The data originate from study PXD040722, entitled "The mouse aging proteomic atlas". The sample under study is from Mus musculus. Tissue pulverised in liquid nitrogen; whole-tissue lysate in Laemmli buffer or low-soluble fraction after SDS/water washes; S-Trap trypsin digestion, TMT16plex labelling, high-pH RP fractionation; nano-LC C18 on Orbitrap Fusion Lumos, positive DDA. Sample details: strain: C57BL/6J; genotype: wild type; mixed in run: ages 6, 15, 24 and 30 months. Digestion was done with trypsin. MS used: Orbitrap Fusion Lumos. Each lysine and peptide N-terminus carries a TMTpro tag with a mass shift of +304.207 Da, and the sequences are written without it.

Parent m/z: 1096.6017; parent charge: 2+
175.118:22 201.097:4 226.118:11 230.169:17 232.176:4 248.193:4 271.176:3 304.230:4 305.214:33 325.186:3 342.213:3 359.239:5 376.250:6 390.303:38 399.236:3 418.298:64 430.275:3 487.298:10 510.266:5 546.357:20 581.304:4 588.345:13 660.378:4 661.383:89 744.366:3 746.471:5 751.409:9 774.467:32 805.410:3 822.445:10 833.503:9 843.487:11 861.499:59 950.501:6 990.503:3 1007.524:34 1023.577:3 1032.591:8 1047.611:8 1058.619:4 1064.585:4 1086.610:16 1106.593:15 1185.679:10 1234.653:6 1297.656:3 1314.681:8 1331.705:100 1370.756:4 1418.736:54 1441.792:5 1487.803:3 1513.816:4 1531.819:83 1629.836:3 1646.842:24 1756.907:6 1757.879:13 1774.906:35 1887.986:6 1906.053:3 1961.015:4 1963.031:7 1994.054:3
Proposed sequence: IQDLSPQVGQAYTGAALR - 99%
Modified residues: only the fixed ones | Calculated monoisotopic mass: 2191.1922 Da | Precursor error: -1.5 ppm | Matched intensity: 90% | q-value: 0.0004 | Neutral mass: 2191.189 Da | Order not shown by the fragments: A16-L17
Peak labels:
175.118: y1
226.118: internal PQ
271.176: y2-NH3
305.214: cleaved tag
325.186: internal PQV
342.213: y3-NH3
359.239: y3
390.303: a1
418.298: b1
430.275: y4
487.298: y5
510.266: internal PQVGQ
546.357: b2
581.304: internal PQVGQA
588.345: y6
661.383: b3
746.471: a4
751.409: y7
774.467: b4
822.445: y8
833.503: a5
843.487: b5-H2O
861.499: b5
950.501: y9
990.503: y10-NH3
1007.524: y10
1058.619: a7
1086.610: b7
1106.593: y11
1185.679: b8
1234.653: y12
1314.681: y13-NH3
1331.705: y13
1370.756: b10
1418.736: y14
1441.792: b11
1513.816: y15-H2O
1531.819: y15
1646.842: y16
1756.907: y17-H2O
1757.879: y17-NH3
1774.906: y17
1887.986: b16-NH3